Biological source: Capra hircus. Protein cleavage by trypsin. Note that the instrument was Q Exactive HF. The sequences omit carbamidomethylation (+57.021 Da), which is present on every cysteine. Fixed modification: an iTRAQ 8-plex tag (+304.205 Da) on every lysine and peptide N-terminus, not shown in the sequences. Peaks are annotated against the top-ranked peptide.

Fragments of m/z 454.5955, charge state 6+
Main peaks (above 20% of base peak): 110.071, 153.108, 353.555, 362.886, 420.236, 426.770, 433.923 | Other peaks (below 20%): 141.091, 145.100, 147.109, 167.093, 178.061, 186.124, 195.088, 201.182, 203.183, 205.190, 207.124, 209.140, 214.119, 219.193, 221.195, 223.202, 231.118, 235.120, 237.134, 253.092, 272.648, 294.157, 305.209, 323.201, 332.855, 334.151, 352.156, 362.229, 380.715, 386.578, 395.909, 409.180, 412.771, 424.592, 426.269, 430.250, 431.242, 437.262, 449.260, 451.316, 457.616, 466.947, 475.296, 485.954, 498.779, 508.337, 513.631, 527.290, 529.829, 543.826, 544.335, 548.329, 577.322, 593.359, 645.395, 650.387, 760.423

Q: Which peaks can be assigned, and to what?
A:
110.07: immonium H
167.09: internal-GH-CO
186.12: internal-VN-CO
195.09: internal-GH
207.12: internal-PH-CO
209.14: internal-HV-CO
214.12: internal-VN
235.12: internal-PH
237.13: internal-HV
253.09: internal-DH
294.16: internal-GHV
305.21: tag ion
323.20: y3 2+
332.86: y6 3+
362.89: b4 3+
380.72: y4 2+
395.91: b5 3+
409.18: internal-GHVD
420.24: b1
426.77: b2 2+
430.25: y5 2+
433.92: b6 3+
451.32: y1
466.95: b7 3+
475.30: b3 2+
485.95: b8 3+
498.78: y6 2+
508.34: y2
527.29: y7 2+
543.83: b4 2+
593.36: b5 2+
645.40: y3
650.39: b6 2+
760.42: y4

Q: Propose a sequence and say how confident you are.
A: DKPHVNVGTIGHVDHGK
Chance of being right: 99%

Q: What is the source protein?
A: Elongation factor Tu, mitochondrial (A0A8C2Y0N9), residues 54 to 70 (shared; other genes: 1).

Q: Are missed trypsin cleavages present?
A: None present.

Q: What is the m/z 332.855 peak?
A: At m/z 332.855: y6 3+, corresponding to the last 6 residues (HVDHGK), charge 3+.